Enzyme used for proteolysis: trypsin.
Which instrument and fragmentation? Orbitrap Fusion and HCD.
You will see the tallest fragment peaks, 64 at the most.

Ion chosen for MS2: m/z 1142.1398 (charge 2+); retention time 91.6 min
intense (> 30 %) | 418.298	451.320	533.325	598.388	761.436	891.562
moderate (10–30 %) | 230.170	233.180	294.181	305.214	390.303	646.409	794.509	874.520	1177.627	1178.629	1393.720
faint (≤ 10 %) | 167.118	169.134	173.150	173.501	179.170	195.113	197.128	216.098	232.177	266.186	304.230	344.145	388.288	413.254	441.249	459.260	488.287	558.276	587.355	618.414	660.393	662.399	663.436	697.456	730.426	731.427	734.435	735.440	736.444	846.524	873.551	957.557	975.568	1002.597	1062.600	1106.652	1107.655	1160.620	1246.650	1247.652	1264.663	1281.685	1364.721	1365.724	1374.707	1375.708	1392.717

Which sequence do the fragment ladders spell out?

The neutral mass of the precursor (m/z 1142.1398, 2+) is 2282.265 Da.

y series, read from the C-terminus, starting from water plus a proton (19.018):
y1 451.320: +432.302 = K(+304.21)
y2 598.388: +147.068 = F
y3 697.456: +99.068 = V
y4 794.509: +97.053 = P
y5 891.562: +97.053 = P
y7 1106.652: +215.090 = a gap (could be N + T, or Q + S, in either order)
MH+ exceeds the last y ion by 1176.62, corresponding to an unresolved gap

b-ion series, N-terminus onward, starting at 1.007 (a proton):
b1 418.298: +417.291 = L/I with the terminal +304.21
b2 533.325: +115.027 = D
b3 646.409: +113.084 = L/I
b4 761.436: +115.027 = D
b5 874.520: +113.084 = L/I
b6 975.568: +101.048 = T
b7 1062.600: +87.032 = S
b8 1177.627: +115.027 = D
b9 1264.663: +87.036 = S
b10 1392.717: +128.054 = Q

Matched peptide: [+304.2071]-LDLDLTSDSQPPVFK[+304.2071]. Calculated mass: 2282.266 Da. The masses do not tell L from I, so that choice is not read from the ladders.

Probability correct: 0.99
Peak identities: {"int(PP-CO)": 167.118, "int(PV-CO)": 169.134, "int(PP)": 195.113, "int(PV)": 197.128, "int(SQ)": 216.098, "int(PPV)": 294.181, "intact tag": 305.214, "int(DLD)": 344.145, "a1+": 390.303, "b1+": 418.298, "int(PPVF)": 441.249, "y1+": 451.320, "b2+": 533.325, "y2+": 598.388, "a3+": 618.414, "b3+": 646.409, "y3+": 697.456, "b4+": 761.436, "y4+": 794.509, "a5+": 846.524, "b5+": 874.520, "y5+": 891.562, "b6-H2O+": 957.557, "b6+": 975.568, "y6-NH3+": 1002.597, "b7+": 1062.600, "y7+": 1106.652, "y7+ isotope": 1107.655, "b8+": 1177.627, "b8+ isotope": 1178.629, "b9-H2O+": 1246.650, "b9-H2O+ isotope": 1247.652, "b9+": 1264.663, "a10+": 1364.721, "b10-H2O+": 1374.707, "b10-H2O+ isotope": 1375.708, "b10+": 1392.717, "b10+ isotope": 1393.720}